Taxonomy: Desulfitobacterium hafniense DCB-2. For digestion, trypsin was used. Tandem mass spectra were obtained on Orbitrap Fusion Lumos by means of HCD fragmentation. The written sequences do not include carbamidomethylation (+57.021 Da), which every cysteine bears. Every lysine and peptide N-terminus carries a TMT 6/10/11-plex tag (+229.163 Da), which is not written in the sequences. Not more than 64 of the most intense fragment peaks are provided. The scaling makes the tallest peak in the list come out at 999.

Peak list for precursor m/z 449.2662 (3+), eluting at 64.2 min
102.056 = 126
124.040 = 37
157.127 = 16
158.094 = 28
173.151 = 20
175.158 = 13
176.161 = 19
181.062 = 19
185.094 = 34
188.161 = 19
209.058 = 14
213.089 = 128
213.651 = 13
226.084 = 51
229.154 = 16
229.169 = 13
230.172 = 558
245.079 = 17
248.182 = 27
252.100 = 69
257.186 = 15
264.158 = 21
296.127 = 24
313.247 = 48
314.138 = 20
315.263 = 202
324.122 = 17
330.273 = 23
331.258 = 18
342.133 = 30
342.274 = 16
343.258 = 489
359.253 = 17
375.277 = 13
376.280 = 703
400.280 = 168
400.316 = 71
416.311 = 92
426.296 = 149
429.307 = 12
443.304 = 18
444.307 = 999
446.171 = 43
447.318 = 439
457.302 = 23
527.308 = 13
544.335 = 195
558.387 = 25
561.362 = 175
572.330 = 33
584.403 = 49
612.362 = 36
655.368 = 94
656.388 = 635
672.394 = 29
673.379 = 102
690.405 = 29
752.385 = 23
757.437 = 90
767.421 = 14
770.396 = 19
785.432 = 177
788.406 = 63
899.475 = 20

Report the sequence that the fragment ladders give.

The precursor ion at m/z 449.2662 carries charge 3+, so its neutral mass is 1344.777 Da.

y-ion series, C-terminus onward, starting at 19.018 (water plus a proton):
y1 376.280: +357.262 = K(+229.16)
y2 447.318: +71.038 = A
y3 561.362: +114.044 = N
y4 690.405: +129.043 = E
From the end of the y ladder to the whole peptide (MH+): 655.38 = a gap of unknown composition

Here is the b series, read from the N-terminus and starting from a proton (1.007):
b1 343.258: +342.251 = L/I with the terminal +229.16
b2 444.307: +101.049 = T
b4 656.388: +212.081 = a gap (could be D + P, in either order)
b5 785.432: +129.044 = E
b6 899.475: +114.043 = N
The whole peptide (MH+ - H2O) lies 428.30 above the last b ion, matching a gap (could be A + K(+229.16), in either order)

These steps get as far as LT<212.081>ENAK, leaving the gaps open. I and L are not distinguished.

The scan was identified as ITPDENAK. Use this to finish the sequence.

PD weighs 212.080, for the gap of 212.081.
Calculated mass 1344.765 Da; observed 1344.777 Da.

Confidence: 99%
Assigned peaks: 102.056 [imm E], 185.094 [internal PD-CO], 213.089 [internal PD], 230.172 [tag ion], 245.079 [internal DE], 296.127 [internal TPD-H2O], 314.138 [internal TPD], 315.263 [a1], 324.122 [internal PDE-H2O], 342.133 [internal PDE], 343.258 [b1], 359.253 [y1-NH3], 376.280 [y1], 416.311 [a2], 426.296 [b2-H2O], 429.307 [y2-H2O], 444.307 [b2], 447.318 [y2], 544.335 [y3-NH3], 561.362 [y3], 656.388 [b4], 672.394 [y4-H2O], 673.379 [y4-NH3], 690.405 [y4], 757.437 [a5], 767.421 [b5-H2O], 785.432 [b5], 788.406 [y5-NH3], 899.475 [b6]